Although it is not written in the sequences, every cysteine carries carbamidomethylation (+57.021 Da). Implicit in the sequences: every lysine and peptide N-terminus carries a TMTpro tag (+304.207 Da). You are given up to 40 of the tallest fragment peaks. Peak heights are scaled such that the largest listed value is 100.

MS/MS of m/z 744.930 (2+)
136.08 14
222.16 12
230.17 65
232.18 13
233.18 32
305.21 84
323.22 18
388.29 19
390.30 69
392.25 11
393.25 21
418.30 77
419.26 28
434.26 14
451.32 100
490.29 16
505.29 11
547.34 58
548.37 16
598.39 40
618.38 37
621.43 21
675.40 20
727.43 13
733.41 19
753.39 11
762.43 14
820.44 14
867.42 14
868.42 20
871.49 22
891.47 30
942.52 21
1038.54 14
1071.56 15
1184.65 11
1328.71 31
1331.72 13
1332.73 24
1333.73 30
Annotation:
y1 451.32
y2 598.39
y3 727.43
y5 871.49
y6 942.52
y7 1071.56
b1 418.30
b2 547.34
b3 618.38
b4 675.40
b5 762.43
b6 891.47
b7 1038.54
a1 390.30
cleaved tag 305.21
ID: IEAGSEFK - 0.99
Molecular formula: C55[13C]14H111N11[15N]4O20
Theoretical neutral mass: 1487.8481 Da

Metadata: Source organism: Rattus norvegicus. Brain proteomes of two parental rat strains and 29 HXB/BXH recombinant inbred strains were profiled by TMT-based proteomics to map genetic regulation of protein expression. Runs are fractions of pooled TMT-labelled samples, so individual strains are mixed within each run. Recorded for this sample: material: whole brain. Protein cleavage by trypsin. Data were collected with HCD fragmentation on Orbitrap Fusion.